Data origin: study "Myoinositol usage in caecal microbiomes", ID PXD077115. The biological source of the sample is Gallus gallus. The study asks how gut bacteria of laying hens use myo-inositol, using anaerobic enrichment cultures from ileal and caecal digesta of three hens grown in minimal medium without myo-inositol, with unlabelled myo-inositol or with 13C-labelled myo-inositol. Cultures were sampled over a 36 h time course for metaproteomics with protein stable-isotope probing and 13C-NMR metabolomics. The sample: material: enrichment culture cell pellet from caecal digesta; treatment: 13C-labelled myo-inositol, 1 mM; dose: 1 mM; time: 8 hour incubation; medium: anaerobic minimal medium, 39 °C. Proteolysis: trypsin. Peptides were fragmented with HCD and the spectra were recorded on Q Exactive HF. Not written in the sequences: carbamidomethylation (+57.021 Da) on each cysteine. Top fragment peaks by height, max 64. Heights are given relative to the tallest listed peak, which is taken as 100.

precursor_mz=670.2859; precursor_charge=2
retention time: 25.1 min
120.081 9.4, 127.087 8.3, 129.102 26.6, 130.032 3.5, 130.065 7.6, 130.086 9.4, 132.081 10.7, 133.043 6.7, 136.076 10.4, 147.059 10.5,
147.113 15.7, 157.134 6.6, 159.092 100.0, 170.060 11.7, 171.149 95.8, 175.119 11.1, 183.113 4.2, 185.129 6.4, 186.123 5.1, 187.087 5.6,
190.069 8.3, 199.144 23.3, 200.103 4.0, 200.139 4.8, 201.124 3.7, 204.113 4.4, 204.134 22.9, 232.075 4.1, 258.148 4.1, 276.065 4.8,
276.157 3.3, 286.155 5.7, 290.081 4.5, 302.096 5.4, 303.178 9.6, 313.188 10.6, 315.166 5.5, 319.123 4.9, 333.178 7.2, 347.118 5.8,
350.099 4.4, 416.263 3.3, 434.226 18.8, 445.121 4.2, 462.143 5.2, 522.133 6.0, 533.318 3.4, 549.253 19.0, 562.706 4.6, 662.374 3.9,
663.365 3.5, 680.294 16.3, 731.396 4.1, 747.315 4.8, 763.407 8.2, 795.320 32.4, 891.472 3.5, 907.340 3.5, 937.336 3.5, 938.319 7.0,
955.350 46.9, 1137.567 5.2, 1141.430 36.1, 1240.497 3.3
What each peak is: y1 +K at 147.113, y2 +G at 204.134, y3 +E at 333.178, y4 +T at 434.226, y5 +D at 549.253, y6 +M at 680.294, y7 +D at 795.320, y8 +C at 955.350, y9 +W at 1141.430, y10 +V at 1240.497, b2 +VV at 199.144, y1-H2O at 129.102, y1-NH3 at 130.086, y2-H2O at 186.123, y3-H2O at 315.166, y8-H2O at 937.336, y8-NH3 at 938.319, y9-NH3++ at 562.706, a2 at 171.149, int(CD) at 276.065, int(VW) at 286.155, int(WC-CO) at 319.123, int(WC) at 347.118, int(WCD) at 462.143, int(CDMD) at 522.133, imm. C(cam) at 133.043, imm. W at 159.092
Proposed peptide: VVWCDMDTEGK
Match probability: 0.99
Next best: none
PTMs: only the fixed ones
Share of listed intensity explained: 71%
Backbone bonds with an ion: 10 of 10
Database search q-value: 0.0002
Residues whose order the peaks leave open: none